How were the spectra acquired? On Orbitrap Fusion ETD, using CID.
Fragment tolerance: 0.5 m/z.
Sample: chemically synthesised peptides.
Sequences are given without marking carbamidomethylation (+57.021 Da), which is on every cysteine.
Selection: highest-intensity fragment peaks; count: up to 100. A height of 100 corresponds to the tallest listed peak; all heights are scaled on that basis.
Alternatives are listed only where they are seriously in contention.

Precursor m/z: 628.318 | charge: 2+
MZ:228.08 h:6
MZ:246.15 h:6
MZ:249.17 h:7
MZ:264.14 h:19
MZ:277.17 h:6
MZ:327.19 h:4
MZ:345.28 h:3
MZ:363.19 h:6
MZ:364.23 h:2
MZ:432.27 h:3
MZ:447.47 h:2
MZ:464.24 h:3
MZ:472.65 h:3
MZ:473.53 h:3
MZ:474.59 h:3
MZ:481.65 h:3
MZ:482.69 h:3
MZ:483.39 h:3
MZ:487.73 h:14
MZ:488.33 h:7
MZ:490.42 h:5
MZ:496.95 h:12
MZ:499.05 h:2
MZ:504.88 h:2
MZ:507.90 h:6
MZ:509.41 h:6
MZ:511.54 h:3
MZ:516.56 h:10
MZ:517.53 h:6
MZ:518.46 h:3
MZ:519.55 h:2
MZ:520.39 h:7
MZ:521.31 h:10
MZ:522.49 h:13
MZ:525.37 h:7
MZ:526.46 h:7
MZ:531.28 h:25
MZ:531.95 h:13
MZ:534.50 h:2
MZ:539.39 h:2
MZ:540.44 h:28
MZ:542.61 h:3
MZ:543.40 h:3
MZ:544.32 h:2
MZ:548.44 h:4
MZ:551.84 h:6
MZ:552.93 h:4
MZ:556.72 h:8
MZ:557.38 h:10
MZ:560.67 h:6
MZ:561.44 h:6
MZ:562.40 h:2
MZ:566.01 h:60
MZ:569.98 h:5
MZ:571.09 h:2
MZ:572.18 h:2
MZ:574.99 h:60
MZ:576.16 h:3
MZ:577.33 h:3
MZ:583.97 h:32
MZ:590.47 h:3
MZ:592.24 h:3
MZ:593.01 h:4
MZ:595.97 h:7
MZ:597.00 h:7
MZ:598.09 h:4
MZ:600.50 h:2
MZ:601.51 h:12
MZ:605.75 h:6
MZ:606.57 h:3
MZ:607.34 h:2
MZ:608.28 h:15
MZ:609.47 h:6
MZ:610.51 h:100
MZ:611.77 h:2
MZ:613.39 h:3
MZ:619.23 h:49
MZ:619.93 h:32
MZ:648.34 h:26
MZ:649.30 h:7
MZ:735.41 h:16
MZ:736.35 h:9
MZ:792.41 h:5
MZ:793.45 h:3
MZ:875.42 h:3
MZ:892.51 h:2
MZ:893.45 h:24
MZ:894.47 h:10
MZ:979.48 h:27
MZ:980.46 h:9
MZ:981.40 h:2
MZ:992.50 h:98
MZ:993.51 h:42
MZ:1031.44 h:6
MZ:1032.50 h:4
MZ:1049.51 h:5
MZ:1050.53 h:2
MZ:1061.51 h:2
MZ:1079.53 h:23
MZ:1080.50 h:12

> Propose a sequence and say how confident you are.
YLSRGASGTVSSA, confident, 99%

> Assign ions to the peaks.
992.50 -> b10, 619.23 -> prec-H2O 2+, 993.51 -> b10 isotope, 583.97 -> b12 2+, 540.44 -> b11 2+, 979.48 -> y11, 648.34 -> b6, 893.45 -> b9, 1079.53 -> b11, 264.14 -> y3, 735.41 -> b7, 608.28 -> y7, 1080.50 -> b11 isotope, 496.95 -> b10 2+, 894.47 -> b9 isotope, 521.31 -> y6, 736.35 -> y9, 980.46 -> y11 isotope, 249.17 -> a2, 520.39 -> b4, 649.30 -> b6 isotope, 246.15 -> y3-H2O, 609.47 -> y7 isotope, 277.17 -> b2, 363.19 -> y4, 792.41 -> b8, 464.24 -> y5, 577.33 -> b5, 793.45 -> b8 isotope, 364.23 -> b3, 892.51 -> y10, 1061.51 -> b11-H2O

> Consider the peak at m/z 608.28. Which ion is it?
The ion y7 gives the peak at m/z 608.28; it corresponds to the last 7 residues (SGTVSSA), charge 1+.

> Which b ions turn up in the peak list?
b2, b3, b4, b5, b6, b7, b8, b9, b10, b11 and b12.

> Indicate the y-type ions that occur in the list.
y3, y4, y5, y6, y7, y9, y10 and y11.